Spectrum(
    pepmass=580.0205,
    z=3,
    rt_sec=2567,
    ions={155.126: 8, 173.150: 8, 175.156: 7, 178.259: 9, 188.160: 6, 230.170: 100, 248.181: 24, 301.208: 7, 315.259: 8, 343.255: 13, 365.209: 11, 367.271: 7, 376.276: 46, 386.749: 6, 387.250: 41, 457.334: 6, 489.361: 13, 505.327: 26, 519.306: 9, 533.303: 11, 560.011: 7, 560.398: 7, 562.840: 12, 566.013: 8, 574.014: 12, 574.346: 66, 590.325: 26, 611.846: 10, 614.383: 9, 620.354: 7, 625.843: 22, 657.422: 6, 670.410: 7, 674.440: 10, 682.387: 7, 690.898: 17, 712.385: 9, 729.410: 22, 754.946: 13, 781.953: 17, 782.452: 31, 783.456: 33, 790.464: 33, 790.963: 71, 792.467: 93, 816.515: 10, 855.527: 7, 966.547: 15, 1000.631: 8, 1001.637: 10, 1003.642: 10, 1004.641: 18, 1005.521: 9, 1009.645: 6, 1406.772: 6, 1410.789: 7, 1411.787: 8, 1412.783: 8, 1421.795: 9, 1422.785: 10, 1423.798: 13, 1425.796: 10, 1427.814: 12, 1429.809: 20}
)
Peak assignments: y(1) +K(+229.16) = 376.276, y(2)++ +K(+229.16) = 367.271, y(4) +FE = 1009.645, y(4)++ = 505.327, y(5)++ +D = 562.840, y(6)++ +D = 620.354, b(1) +(+229.16)-L = 343.255, b(3) +RD = 614.383, b(4) +D = 729.410, b(4)++ = 365.209, b(6) +FE = 1005.521, y(6)-NH3++ = 611.846, b(4)-NH3 = 712.385, a(1) = 315.259, precursor-H2O+++ = 574.014, precursor-NH3+++ = 574.346, cleaved tag = 230.170
Proposed sequence: (+229.16)-LRDDFEK(+229.16)K(+229.16) [firm, 99%]
Modifications: a TMT 6/10/11-plex tag on the N-terminus, a TMT 6/10/11-plex tag on K7 and a TMT 6/10/11-plex tag on K8
Formula: C70[13C]12H135N16[15N]3O21
Theoretical neutral mass: 1737.0394 Da
Backbone bonds with an ion: 6 of 7
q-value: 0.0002
Residues the ladder does not order: F5-E6

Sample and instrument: Sample organism: Cricetulus griseus. Experimental condition: tmt channels: CHO-K1-IgG cells, CHL-YN-IgG cells, lung tissue (triplicates); fraction: 12. Proteolytic enzyme: trypsin. Instrument and fragmentation method: Orbitrap Fusion Lumos, HCD.